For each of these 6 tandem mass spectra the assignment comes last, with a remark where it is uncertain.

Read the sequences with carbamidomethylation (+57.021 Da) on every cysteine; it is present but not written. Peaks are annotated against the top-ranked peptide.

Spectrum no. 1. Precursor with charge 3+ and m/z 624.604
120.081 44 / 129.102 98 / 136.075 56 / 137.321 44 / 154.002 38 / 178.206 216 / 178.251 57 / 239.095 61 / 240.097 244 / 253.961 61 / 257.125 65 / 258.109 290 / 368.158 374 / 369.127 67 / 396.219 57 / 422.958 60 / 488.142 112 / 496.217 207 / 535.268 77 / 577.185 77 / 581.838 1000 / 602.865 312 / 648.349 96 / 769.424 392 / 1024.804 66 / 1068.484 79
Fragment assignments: no assignments
Top hit: none found
Observed mass: 1870.790 Da

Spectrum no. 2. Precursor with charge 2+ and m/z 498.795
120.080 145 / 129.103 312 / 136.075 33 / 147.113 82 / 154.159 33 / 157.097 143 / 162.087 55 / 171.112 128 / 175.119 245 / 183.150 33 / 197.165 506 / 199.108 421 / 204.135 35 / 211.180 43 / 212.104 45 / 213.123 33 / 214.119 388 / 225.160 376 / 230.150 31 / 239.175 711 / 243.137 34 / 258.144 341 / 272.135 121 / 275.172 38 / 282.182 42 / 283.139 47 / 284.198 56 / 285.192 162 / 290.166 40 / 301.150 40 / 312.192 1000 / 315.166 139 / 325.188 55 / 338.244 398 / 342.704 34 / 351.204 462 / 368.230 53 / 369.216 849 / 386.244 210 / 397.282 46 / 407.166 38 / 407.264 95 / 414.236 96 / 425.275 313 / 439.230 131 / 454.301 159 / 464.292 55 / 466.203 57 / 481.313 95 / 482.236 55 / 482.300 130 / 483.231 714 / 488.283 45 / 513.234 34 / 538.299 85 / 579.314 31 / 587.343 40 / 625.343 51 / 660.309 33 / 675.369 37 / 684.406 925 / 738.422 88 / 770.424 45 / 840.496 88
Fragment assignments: no assignments
Top hit: unknown
Observed mass: 995.575 Da

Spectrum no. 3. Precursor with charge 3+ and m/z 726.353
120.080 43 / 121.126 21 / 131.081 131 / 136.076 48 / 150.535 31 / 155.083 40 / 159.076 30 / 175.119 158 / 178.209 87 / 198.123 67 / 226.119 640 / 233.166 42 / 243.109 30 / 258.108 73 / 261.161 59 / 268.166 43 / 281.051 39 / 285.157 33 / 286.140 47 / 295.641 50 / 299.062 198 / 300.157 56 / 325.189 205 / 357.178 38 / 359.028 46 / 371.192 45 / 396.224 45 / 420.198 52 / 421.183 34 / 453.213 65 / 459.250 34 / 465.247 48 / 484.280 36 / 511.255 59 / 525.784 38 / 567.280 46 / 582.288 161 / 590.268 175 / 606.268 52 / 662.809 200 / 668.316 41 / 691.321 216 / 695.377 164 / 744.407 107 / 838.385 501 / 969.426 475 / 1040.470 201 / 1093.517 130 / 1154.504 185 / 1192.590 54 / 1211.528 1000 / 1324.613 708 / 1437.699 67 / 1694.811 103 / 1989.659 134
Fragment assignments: no assignments
Top hit: unassigned
Observed mass: 2176.037 Da

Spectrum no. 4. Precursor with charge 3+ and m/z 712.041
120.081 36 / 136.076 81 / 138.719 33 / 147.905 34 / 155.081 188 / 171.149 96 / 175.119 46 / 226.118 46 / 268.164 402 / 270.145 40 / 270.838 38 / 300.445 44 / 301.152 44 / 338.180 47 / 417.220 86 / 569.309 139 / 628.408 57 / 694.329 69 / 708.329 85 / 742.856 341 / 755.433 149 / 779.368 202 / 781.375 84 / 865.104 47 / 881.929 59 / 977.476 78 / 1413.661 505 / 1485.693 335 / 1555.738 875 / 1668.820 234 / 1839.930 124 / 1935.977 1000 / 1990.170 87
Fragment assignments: no assignments
Top hit: no confident match
Observed mass: 2133.101 Da

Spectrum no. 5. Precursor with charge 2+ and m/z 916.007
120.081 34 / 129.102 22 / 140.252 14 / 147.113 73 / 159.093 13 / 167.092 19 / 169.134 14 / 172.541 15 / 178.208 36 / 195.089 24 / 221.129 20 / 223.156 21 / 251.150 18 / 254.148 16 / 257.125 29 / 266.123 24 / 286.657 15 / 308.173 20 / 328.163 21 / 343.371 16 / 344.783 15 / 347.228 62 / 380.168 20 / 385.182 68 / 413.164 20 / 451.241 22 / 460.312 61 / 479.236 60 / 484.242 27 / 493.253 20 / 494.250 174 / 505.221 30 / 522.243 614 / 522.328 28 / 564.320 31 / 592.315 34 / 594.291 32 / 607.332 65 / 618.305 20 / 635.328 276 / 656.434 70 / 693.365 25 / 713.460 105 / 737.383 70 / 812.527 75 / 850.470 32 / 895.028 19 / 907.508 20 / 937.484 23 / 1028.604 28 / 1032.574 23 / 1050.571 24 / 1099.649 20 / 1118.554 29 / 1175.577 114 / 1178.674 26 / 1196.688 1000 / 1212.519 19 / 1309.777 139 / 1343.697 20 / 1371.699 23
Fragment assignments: no assignments
Top hit: none found
Observed mass: 1829.999 Da

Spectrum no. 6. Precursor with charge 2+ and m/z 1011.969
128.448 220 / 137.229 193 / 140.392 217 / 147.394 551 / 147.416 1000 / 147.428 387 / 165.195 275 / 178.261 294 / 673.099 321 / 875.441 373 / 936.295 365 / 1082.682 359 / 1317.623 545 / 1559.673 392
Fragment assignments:
875.441 → y8
1317.623 → y14
Top hit: FTSGAGGGAGGGAAEGALVECAR - uncertain, 60%; alternatively something unlisted - uncertain, 40%
Observed mass: 2021.923 Da

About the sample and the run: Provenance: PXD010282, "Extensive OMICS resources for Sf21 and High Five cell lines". Species listed for the study: Spodoptera frugiperda and Trichoplusia ni. The digest was prepared with trypsin. Peaks come from MaxQuant's processed lists, in which most multiply charged fragments are given as 1+.